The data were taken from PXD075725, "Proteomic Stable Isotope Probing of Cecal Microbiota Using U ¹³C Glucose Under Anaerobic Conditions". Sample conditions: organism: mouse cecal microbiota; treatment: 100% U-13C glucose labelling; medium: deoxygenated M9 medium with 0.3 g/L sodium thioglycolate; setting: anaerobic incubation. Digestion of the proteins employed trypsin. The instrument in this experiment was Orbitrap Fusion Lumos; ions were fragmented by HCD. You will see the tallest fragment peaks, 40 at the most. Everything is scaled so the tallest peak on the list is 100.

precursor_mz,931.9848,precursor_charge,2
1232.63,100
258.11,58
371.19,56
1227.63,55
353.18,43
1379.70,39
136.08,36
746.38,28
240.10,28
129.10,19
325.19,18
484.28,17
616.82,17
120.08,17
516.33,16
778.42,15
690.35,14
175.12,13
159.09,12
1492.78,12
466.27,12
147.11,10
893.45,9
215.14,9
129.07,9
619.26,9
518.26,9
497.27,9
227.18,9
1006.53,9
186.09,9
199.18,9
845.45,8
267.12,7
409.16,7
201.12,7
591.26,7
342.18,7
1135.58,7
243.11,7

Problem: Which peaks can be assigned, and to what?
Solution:
y1+ +R 175.12
y4+ +KVN 516.33
y6+ +FD 778.42
y7+ +D 893.45
y8+ +I 1006.53
y9+ +E 1135.58
y10++ +P 616.82
y11+ +F 1379.70
y11++ 690.35
y12+ +I 1492.78
b2+ +EQ 258.11
b3+ +I 371.19
b4+ +I 484.28
b10+ 1232.63
b2-H2O+ 240.10
b3-H2O+ 353.18
b4-H2O+ 466.27
int. II-CO 199.18
int. II 227.18
Imm-F 120.08

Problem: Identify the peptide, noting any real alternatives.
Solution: EQIIFPEIDFDKVNR
Probability correct: 0.99
Runners-up: none in contention

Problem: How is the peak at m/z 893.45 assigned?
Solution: m/z 893.45 = y7+; the last 7 residues (DFDKVNR), charge 1+.

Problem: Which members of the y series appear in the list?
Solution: y1, y4, y6, y7, y8, y9, y10, y11 and y12.

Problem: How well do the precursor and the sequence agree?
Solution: The calculated m/z comes out at 931.9860, for an error of -1.3 ppm.